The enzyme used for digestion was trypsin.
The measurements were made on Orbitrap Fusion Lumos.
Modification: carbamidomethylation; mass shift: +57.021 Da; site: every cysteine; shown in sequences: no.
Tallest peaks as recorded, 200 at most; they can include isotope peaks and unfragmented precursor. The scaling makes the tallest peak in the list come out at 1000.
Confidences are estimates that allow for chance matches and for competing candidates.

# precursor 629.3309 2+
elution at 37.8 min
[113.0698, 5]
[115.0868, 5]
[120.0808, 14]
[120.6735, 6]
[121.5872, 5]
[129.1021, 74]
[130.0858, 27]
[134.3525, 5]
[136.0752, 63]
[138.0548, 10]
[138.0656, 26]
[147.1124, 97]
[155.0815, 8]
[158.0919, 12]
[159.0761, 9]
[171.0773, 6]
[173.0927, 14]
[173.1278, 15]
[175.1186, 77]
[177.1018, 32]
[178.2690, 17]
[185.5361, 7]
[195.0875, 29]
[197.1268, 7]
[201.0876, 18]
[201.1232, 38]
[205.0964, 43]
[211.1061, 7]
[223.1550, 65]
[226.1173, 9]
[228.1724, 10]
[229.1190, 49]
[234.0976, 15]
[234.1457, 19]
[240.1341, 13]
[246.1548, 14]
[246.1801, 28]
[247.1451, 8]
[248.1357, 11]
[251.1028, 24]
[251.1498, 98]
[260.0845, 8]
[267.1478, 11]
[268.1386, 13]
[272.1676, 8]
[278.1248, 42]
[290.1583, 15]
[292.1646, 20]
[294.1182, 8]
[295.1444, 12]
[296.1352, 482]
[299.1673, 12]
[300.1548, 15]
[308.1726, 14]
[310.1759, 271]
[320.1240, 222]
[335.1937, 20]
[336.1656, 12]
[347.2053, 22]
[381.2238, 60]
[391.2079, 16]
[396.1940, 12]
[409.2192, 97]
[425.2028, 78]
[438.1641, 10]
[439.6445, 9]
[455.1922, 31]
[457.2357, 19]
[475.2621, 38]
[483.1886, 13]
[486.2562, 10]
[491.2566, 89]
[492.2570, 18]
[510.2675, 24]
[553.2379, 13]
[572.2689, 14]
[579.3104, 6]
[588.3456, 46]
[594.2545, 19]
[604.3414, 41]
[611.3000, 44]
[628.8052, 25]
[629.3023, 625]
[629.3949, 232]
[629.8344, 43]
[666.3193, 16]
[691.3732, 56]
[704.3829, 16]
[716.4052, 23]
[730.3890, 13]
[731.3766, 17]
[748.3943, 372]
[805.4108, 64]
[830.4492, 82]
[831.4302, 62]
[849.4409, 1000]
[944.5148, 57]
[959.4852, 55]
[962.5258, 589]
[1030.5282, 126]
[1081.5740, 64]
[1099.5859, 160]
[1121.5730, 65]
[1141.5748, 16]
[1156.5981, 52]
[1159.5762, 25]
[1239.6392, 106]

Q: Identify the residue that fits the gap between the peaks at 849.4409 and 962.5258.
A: The interval measures 113.0849 and matches leucine or isoleucine (L/I), residue mass 113.0841.

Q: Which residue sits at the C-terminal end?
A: R, that is, arginine.

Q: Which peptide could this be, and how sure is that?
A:
1. TGHLTGSIGSTAR: 99%

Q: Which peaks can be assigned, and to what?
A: y9 = 849.4409, y10 = 962.5258, b3 = 296.1352, y8 = 748.3943, y11 = 1099.5859, int(HL) = 251.1498, b4 = 409.2192, y5 = 491.2566, y1 = 175.1186, int(HL-CO) = 223.1550, y11-H2O = 1081.5740, y9-H2O = 831.4302, a4 = 381.2238, y10-H2O = 944.5148, y7 = 691.3732, y12 = 1156.5981, b3-H2O = 278.1248, y6 = 604.3414, int(SI) = 201.1232, int(GH) = 195.0875, b5 = 510.2675, y3 = 347.2053, y5 M+1 = 492.2570, b4-H2O = 391.2079, int(SI-CO) = 173.1278, int(GHL) = 308.1726, int(TA) = 173.0927, y2 = 246.1548, y8-H2O = 730.3890, a3 = 268.1386, y1-NH3 = 158.0919, b2 = 159.0761, int(TA-H2O) = 155.0815
Likely co-fragmented peptide: VEAENQLQTAR [z=2] - b2 = 229.1190, b3 = 300.1548, y4 = 475.2621, y5 = 588.3456, y6 = 716.4052, y7 = 830.4492, y8 = 959.4852, y9 = 1030.5282, y10 = 1159.5762